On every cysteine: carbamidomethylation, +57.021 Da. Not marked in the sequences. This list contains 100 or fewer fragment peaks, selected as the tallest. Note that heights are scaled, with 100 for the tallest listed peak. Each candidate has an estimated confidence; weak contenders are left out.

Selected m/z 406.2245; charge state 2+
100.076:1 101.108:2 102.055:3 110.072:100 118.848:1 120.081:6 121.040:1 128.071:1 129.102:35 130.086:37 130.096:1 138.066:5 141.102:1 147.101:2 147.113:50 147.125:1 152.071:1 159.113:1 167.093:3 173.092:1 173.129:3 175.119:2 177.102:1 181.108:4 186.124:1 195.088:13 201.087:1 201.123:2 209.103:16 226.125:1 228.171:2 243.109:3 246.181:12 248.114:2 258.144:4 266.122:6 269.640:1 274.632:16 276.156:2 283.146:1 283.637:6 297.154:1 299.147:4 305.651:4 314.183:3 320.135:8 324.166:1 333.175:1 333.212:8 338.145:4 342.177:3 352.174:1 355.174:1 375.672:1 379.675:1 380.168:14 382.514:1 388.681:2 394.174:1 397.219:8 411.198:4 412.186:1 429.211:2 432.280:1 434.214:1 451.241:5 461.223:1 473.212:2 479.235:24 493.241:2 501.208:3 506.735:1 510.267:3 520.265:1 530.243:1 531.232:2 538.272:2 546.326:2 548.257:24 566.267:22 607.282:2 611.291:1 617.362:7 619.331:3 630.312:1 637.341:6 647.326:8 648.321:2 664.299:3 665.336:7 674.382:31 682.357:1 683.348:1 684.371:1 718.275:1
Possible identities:
  HGANVSVK - very strong, 99%
Modifications: none
Monoisotopic mass: 810.4348 Da
Mass error: -0.4 ppm
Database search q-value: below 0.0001
Precursor neutral mass: 810.434 Da
Residues whose order the peaks leave open: none
Explained peaks:
- 101.108: K immonium
- 110.072: H immonium
- 129.102: y1-H2O
- 130.086: y1-NH3
- 147.113: y1
- 167.093: a2
- 195.088: b2
- 228.171: y2-H2O
- 243.109: internal-GAN
- 246.181: y2
- 248.114: b3-H2O
- 266.122: b3
- 274.632: b6-H2O++
- 283.637: b6++
- 324.166: b7-H2O++
- 333.175: b7++
- 333.212: y3
- 342.177: internal-GANV
- 352.174: a4
- 380.168: b4
- 397.219: parent-H2O++
- 432.280: y4
- 451.241: a5
- 461.223: b5-H2O
- 479.235: b5
- 538.272: a6
- 546.326: y5
- 548.257: b6-H2O
- 566.267: b6
- 617.362: y6
- 637.341: a7
- 647.326: b7-H2O
- 665.336: b7
- 674.382: y7

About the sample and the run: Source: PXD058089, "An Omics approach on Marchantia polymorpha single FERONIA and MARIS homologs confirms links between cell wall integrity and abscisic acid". The sample material stems from Marchantia polymorpha. Sample details: run type: fraction series; material: thallus with rhizoids; pooled conditions: Tak-1, Tak-2, Mpfer-1, Mpmri-1; extract: strong cation exchange fractionation; fraction: SCX fraction 8. Peptides were produced with trypsin as the protease. Fragmentation was carried out by HCD, with Q Exactive Plus as the instrument.